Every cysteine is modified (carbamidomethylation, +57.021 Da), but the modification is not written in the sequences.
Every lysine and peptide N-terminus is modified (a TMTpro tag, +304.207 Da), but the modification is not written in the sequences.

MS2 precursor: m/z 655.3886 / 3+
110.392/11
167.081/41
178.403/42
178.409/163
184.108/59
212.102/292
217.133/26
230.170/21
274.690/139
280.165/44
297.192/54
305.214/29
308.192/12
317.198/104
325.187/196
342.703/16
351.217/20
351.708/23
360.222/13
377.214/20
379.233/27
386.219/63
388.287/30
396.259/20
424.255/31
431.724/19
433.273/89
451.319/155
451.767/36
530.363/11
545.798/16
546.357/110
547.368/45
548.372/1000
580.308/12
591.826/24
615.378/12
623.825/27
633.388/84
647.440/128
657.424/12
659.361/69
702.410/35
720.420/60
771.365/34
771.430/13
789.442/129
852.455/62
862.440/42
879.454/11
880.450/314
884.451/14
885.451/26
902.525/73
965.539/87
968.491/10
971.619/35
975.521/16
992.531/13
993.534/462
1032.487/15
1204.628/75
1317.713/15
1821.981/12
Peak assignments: y1 +K (451.319) | y2 +P (548.372) | y2^2 (274.690) | y3 +V (647.440) | y6 +PNI (971.619) | b1 +Q (433.273) | b2 +L (546.357) | b3 +S (633.388) | b4 +S (720.420) | b5 +C (880.450) | b6 +L (993.534) | b8 +PN (1204.628) | b9 +I (1317.713) | y2-H2O (530.363) | b3-H2O (615.378) | b4-H2O (702.410) | b5-H2O (862.440) | b6-H2O (975.521) | a5 (852.455) | a6 (965.539) | int PN-CO (184.108) | int PN (212.102) | int LPN (325.187) | int PNIV (424.255) | whole tag (305.214)
Proposed sequence: QLSSCLPNIVPK
How sure: high
Modified residues: only the fixed ones
Chemical formula: C75[13C]14H152N18[15N]4O24S
Calculated mass: 1963.1422 Da
Mass error: +0.9 ppm
Explained intensity: 72%
Bond coverage: 10 of 11
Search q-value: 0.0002
Protein's organism: Homo sapiens

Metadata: The sample was sourced from Homo sapiens. Digested with trypsin. MS/MS on Orbitrap Fusion Lumos, fragmentation by HCD.